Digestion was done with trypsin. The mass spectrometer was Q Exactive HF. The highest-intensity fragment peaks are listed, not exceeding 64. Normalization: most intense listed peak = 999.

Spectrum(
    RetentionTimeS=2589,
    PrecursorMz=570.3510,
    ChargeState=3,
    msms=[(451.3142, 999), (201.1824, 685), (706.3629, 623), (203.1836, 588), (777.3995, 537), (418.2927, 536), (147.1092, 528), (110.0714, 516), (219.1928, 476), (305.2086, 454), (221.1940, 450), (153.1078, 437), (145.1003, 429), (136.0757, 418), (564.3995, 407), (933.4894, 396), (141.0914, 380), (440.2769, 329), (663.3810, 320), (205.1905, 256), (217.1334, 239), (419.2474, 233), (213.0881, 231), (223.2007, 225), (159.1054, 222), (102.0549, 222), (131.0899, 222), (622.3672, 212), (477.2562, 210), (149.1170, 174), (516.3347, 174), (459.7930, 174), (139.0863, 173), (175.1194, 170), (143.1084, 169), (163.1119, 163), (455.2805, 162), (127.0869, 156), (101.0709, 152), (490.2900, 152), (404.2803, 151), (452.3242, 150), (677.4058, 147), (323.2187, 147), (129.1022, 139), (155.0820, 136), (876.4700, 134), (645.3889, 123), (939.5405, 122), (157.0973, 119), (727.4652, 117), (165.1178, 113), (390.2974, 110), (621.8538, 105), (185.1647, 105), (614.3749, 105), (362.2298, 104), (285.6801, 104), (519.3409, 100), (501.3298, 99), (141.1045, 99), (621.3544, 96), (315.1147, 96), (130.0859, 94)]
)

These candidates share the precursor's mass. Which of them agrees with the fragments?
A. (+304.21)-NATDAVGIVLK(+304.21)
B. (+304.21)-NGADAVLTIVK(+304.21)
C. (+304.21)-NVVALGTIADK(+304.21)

A, i.e. (+304.21)-NATDAVGIVLK(+304.21). Matching b and y ions: 7 for A, 2 for B and 2 for C.

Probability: 99%
Peak identities:
305.2086  whole tag
451.3142  y1
490.2900  b2
564.3995  y2
706.3629  b4
777.3995  b5
876.4700  b6
933.4894  b7